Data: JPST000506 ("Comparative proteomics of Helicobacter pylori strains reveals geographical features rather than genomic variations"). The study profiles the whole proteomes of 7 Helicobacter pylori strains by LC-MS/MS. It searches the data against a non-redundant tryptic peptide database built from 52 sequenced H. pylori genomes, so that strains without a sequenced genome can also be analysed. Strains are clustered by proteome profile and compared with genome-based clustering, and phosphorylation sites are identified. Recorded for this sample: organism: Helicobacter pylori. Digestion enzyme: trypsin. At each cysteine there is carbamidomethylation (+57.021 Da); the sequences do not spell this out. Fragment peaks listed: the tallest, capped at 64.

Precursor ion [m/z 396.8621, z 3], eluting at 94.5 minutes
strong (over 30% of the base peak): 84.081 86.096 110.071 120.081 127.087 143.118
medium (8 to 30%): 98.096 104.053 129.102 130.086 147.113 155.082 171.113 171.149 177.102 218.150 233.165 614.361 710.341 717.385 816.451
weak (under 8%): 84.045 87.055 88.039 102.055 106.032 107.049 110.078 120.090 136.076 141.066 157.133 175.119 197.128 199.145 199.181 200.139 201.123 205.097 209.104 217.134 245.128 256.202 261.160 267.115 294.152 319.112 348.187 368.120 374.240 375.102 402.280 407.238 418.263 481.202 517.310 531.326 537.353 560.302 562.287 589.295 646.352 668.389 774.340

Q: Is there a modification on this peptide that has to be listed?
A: Yes: oxidation on M9.

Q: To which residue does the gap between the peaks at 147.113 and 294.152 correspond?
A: Observed difference: 147.039. Matching residue: methionine (M) with oxidation. Residue mass: 147.035.

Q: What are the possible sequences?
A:
1. GPFIDDHLM[Oxidation]K (0.95)

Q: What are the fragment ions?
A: 84.081: immonium K-NH3, 86.096: immonium L/I, 88.039: immonium D, 104.053: immonium M, 110.071: immonium H, 120.081: immonium F, 127.087: a2, 129.102: y1-H2O, 130.086: y1-NH3, 147.113: y1, 155.082: b2, 217.134: internal PF-CO, 233.165: internal FI-CO, 245.128: internal PF, 261.160: internal FI, 294.152: y2, 368.120: internal DDH, 407.238: y3, 481.202: internal IDDH, 774.340: y6